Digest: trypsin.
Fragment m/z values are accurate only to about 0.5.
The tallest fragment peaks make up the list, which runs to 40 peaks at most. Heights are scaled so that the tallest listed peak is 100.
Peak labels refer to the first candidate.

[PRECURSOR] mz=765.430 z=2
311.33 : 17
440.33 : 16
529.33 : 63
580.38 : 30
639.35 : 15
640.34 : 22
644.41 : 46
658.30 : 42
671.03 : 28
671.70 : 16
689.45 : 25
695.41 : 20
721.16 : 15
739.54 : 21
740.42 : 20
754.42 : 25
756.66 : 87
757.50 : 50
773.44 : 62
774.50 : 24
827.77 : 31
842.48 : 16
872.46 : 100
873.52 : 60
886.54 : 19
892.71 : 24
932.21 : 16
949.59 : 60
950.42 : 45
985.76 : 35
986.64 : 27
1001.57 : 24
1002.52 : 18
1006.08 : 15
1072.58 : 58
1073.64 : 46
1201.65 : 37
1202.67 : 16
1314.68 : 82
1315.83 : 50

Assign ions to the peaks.
529.33 → y4+
644.41 → y5+
773.44 → y6+
872.46 → y7+
985.76 → y8+
1072.58 → y9+
1201.65 → y10+
1314.68 → y11+
658.30 → b6+
886.54 → b8+
1001.57 → b9+
311.33 → b3-H2O+
440.33 → b4-H2O+
640.34 → b6-H2O+
739.54 → b7-H2O+
756.66 → precursor-H2O++
774.50 → y6+ isotope
873.52 → y7+ isotope
986.64 → y8+ isotope
1002.52 → b9+ isotope
1073.64 → y9+ isotope
1202.67 → y10+ isotope
1315.83 → y11+ isotope

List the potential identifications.
SKLESLVEDLIQR (99%)

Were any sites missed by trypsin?
Cleavage was missed after K2, for a total of 1.

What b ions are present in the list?
b6, b8 and b9.

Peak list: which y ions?
y4, y5, y6, y7, y8, y9, y10 and y11.